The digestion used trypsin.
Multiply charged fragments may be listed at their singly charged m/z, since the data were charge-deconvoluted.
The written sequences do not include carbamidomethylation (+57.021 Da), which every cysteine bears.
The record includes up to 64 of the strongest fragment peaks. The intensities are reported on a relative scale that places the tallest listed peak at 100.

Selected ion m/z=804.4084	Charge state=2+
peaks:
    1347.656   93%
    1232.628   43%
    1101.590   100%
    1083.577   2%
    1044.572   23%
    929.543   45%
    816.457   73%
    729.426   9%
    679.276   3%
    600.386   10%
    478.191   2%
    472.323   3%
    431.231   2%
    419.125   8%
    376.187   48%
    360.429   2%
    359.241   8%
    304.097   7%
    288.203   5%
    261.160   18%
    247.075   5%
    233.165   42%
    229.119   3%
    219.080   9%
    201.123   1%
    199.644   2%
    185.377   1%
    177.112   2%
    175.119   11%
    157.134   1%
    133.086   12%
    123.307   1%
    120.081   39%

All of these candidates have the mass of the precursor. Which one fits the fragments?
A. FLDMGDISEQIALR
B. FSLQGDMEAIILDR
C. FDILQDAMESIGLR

It's A: FLDMGDISEQIALR. The matched b and y ions number 15 for A, 1 for B and 4 for C.

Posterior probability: 99%
Fragment ions:
mz,ion
1101.590,y10
1347.656,y12
816.457,y7
376.187,b3
929.543,y8
1232.628,y11
233.165,a2
120.081,imm F
1044.572,y9
261.160,b2
175.119,y1
600.386,y5
219.080,int DM-CO
729.426,y6
359.241,y3
419.125,int DMGD
304.097,int DMG
247.075,int DM
288.203,y2
472.323,y4
679.276,b6
229.119,int LD
1083.577,y10-H2O
201.123,int IS